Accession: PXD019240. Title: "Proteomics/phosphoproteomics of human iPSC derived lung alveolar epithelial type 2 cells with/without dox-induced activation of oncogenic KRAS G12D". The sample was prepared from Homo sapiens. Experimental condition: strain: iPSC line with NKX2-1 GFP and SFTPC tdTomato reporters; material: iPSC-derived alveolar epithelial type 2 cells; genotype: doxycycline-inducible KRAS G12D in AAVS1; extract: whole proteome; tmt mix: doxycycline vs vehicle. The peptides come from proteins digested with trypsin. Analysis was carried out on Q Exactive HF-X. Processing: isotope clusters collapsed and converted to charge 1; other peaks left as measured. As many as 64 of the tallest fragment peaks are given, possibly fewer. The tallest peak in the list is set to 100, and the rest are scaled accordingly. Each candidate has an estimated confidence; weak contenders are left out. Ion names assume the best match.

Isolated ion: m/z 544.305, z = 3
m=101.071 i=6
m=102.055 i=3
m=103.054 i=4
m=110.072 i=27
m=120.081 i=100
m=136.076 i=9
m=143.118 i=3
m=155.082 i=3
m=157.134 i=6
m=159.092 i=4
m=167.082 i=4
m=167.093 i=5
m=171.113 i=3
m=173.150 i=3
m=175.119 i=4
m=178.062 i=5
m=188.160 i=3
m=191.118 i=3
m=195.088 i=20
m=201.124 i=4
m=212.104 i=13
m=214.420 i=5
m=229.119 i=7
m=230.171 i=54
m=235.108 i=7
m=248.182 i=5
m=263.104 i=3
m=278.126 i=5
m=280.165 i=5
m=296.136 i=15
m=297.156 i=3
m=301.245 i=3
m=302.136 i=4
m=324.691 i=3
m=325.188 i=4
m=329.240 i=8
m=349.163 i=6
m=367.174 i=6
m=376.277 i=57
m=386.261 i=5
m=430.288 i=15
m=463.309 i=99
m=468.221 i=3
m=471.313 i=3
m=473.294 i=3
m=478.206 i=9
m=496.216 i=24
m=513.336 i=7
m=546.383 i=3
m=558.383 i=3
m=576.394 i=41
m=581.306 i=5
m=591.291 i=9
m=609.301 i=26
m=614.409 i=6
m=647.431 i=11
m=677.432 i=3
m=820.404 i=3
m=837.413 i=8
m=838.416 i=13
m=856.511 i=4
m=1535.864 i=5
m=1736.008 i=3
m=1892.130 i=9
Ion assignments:
- immonium E, 102.055
- immonium H, 110.072
- immonium F, 120.081
- a2, 167.093
- b2, 195.088
- int. LS, 201.124
- int. LD, 229.119
- tag ion, 230.171
- int. DF-CO, 235.108
- int. DF, 263.104
- b3-H2O, 278.126
- b3, 296.136
- int. TAE, 302.136
- b4-H2O, 349.163
- b4, 367.174
- y1, 376.277
- y2, 463.309
- a5, 468.221
- b5-H2O, 478.206
- b5, 496.216
- y3-H2O, 558.383
- y3, 576.394
- a6, 581.306
- b6-H2O, 591.291
- b6, 609.301
- y4, 647.431
- b8, 837.413
Leading candidate: GHTAEILDFALSK[TMT6plex] (confidence 0.99)
Modified residues: a TMT 6/10/11-plex tag on K13; Explained intensity: 75%; Source protein: Angio-associated migratory cell protein (AAMP, Q13685); Protein positions: 398-410; Species: Homo sapiens; Observed mass: 1629.893 Da; Order taken from the database: G1-H2, L7-D8